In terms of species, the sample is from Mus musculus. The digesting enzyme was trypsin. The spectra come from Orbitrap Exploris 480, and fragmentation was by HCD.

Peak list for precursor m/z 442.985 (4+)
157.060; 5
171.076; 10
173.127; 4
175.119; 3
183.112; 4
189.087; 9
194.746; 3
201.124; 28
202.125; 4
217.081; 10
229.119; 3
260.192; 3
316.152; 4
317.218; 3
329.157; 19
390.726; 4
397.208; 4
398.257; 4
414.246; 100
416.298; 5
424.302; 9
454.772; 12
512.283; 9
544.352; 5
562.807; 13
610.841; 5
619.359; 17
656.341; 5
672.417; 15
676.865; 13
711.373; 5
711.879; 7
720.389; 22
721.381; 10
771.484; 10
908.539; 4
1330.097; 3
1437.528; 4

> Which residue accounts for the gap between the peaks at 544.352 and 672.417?
Taking the difference yields 128.065, in agreement with glutamine (Q), residue mass 128.059.

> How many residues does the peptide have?
A total of 15 residues.

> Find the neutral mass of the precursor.
1767.911 Da; that is (m/z − 1.00728) times 4.

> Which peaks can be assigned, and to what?
416.298	y3 +LRK
544.352	y4 +Q
672.417	y5 +Q
771.484	y6 +V
908.539	y7 +H
454.772	y7++
512.283	y8++ +D
562.807	y9++ +T
619.359	y10++ +L
676.865	y11++ +D
720.389	y12++ +S
217.081	b2 +TD
610.841	y10-NH3++
711.373	y12-H2O++
711.879	y12-NH3++
189.087	a2
173.127	internal LS-CO
183.112	internal LS-H2O
201.124	internal LS
229.119	internal DL
316.152	internal DLS
202.125	internal LS isotope

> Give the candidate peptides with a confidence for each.
TDLSDLTDHVQQLRK - near certain, 99%

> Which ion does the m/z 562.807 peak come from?
Identity of m/z 562.807: y9++ - the last 9 residues (TDHVQQLRK), charge 2+.

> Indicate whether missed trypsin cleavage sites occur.
1 missed, following R14.